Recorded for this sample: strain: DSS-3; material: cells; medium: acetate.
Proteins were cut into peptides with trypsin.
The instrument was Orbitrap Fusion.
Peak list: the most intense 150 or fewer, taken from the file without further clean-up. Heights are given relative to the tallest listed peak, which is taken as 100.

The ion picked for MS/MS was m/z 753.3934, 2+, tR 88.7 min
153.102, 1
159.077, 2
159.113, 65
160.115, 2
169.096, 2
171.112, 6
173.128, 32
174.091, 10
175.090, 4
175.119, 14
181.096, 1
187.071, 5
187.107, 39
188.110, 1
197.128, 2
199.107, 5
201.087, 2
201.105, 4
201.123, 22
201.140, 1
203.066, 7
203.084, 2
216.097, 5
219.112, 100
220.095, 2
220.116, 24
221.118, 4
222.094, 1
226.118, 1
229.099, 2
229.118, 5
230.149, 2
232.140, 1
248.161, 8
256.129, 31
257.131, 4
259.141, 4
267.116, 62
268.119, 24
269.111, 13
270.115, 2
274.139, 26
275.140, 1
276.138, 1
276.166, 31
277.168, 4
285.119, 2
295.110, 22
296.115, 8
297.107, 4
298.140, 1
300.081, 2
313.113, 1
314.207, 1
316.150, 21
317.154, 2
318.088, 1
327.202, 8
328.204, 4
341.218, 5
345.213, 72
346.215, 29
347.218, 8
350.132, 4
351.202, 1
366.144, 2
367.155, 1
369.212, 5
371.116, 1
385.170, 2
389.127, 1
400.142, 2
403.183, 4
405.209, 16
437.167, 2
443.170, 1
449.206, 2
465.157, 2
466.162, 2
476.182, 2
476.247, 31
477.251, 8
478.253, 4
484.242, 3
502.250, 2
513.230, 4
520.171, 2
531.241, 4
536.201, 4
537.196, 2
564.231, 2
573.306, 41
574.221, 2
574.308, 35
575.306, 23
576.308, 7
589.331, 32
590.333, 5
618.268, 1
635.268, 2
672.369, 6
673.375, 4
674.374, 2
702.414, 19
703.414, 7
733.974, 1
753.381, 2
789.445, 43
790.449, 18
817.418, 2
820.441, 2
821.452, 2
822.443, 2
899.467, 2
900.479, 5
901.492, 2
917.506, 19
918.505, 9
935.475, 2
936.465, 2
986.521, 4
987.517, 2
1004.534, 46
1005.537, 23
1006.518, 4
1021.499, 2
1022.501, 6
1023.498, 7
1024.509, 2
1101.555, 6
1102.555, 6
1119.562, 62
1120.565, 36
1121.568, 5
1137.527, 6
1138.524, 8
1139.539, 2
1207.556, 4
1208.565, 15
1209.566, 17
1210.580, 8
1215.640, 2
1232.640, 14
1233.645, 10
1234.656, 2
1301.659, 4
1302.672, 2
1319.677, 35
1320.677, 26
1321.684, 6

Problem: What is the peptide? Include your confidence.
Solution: SVSLDSQSLLAETR [confident, 99%]

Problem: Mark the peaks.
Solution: 159.113 [a2] | 160.115 [a2 isotope] | 169.096 [b2-H2O] | 173.128 [SL-CO internal] | 175.119 [y1] | 187.107 [b2] | 188.110 [b2 isotope] | 201.087 [AE internal] | 201.123 [SL internal] | 203.066 [DS internal] | 216.097 [SQ internal] | 229.118 [LD internal] | 256.129 [b3-H2O] | 257.131 [b3-H2O isotope] | 259.141 [y2-NH3] | 274.139 [b3] | 275.140 [b3 isotope] | 276.166 [y2] | 277.168 [y2 isotope] | 298.140 [SLD-H2O internal] | 314.207 [SLL internal] | 316.150 [SLD internal] | 317.154 [SLD internal isotope] | 369.212 [b4-H2O] | 403.183 [SLDS internal] | 405.209 [y3] | 476.247 [y4] | 477.251 [y4 isotope] | 478.253 [y4 2nd isotope] | 484.242 [b5-H2O] | 502.250 [b5] | 589.331 [y5] | 590.333 [y5 isotope] | 702.414 [y6] | 703.414 [y6 isotope] | 789.445 [y7] | 790.449 [y7 isotope] | 900.479 [y8-NH3] | 917.506 [y8] | 918.505 [y8 isotope] | 986.521 [y9-H2O] | 987.517 [y9-H2O isotope] | 1004.534 [y9] | 1005.537 [y9 isotope] | 1101.555 [y10-H2O] | 1102.555 [y10-H2O isotope] | 1119.562 [y10] | 1120.565 [y10 isotope] | 1121.568 [y10 2nd isotope] | 1232.640 [y11] | 1233.645 [y11 isotope] | 1234.656 [y11 2nd isotope] | 1301.659 [y12-H2O] | 1302.672 [y12-H2O isotope] | 1319.677 [y12] | 1320.677 [y12 isotope] | 1321.684 [y12 2nd isotope]

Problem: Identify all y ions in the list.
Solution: y1, y2, y3, y4, y5, y6, y7, y8, y9, y10, y11 and y12.

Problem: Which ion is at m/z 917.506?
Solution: The signal at m/z 917.506 is annotated y8: the last 8 residues (QSLLAETR), charge 1+.